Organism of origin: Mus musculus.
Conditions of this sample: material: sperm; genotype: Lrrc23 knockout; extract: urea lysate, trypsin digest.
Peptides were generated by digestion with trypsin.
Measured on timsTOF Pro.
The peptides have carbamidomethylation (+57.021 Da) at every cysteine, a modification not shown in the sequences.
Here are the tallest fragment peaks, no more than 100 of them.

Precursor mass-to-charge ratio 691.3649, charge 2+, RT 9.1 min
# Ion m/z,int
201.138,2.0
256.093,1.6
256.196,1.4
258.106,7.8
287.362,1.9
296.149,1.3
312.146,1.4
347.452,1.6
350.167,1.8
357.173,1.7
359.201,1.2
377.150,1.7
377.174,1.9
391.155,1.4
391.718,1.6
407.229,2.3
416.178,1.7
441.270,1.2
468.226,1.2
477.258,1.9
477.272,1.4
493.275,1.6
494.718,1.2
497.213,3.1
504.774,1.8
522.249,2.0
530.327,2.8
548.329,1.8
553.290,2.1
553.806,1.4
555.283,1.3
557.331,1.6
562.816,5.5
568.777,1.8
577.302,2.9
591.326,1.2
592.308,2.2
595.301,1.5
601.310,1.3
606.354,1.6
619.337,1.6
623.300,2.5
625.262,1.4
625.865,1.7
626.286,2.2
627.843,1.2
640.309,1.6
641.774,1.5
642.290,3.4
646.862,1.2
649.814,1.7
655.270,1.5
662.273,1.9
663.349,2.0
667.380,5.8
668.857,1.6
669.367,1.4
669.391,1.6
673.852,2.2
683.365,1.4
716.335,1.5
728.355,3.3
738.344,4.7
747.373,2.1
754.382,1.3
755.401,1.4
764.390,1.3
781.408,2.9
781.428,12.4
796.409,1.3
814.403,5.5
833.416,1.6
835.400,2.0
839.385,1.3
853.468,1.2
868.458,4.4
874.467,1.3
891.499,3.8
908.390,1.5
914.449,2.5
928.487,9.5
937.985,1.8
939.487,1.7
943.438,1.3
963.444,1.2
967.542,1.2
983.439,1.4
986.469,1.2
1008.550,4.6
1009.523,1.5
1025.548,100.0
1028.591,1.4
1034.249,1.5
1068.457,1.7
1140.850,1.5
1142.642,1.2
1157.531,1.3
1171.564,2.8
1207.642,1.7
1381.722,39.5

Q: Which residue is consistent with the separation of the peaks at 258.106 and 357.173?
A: Observed 99.067, residue mass 99.068, matched to valine (V).

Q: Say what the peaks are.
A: 1025.548 y8; 1381.722 p; 781.428 y6; 928.487 y7; 258.106 b3; 667.380 y5; 562.816 y9^2+; 530.327 y4; 504.774 y8-NH3^2+; 357.173 b4; 493.275 int(HEIL); 595.301 b11-H2O^2+; 553.806 y9-H2O^2+; 601.310 b6; 764.390 y6-NH3; 963.444 b9-H2O

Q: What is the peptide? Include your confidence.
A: AGEVPFNHEILR
Probability correct: 0.99
Other contenders: n/a

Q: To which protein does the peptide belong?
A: COP9 signalosome complex subunit 6 (Cops6, O88545), residues 244 to 255.

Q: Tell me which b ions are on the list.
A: b3, b4 and b6.

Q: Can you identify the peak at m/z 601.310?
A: m/z 601.310: b6, the first 6 residues (AGEVPF), charge 1+.